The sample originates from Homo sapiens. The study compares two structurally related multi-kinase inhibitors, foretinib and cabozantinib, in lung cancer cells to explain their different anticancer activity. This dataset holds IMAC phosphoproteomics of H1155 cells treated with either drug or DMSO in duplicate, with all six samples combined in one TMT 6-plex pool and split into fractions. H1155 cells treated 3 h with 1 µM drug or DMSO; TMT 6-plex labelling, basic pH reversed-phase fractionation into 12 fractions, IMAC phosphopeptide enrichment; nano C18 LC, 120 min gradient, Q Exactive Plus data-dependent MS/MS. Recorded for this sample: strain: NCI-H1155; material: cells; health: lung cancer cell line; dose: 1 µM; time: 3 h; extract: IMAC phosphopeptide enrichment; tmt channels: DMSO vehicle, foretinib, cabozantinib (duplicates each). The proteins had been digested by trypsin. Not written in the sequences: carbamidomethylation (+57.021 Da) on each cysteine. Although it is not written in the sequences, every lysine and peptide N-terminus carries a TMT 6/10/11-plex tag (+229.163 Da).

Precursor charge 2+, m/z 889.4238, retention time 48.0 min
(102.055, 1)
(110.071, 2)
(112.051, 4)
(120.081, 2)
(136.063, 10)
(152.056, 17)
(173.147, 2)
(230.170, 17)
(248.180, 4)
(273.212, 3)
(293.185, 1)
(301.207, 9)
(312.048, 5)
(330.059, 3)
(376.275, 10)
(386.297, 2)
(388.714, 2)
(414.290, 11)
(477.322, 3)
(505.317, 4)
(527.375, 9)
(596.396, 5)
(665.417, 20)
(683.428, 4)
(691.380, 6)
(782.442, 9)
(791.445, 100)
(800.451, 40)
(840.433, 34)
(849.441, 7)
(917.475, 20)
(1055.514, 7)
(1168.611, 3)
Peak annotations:
376.275,y1 +K
505.317,y2 +E
691.380,y4 +GE
917.475,y6 +PE
301.207,b1 +A
414.290,b2 +L
527.375,b3 +L
596.396,b4-H3PO4
273.212,a1
386.297,a2
840.433,precursor-H3PO4^2+
102.055,imm E
230.170,tag ion
What it could be:
1. ALLS(+79.97)S(+79.97)PEGEEK, 99%
Error: -1.3 ppm | Bonds covered: 7 of 10 | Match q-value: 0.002 | Protein: E3 ubiquitin-protein ligase MYCBP2 (MYCBP2, O75592) | Residues: 3928-3938 | Measured neutral mass: 1776.833 Da | Order not fixed by the main ion series: P6-E7, G8-E9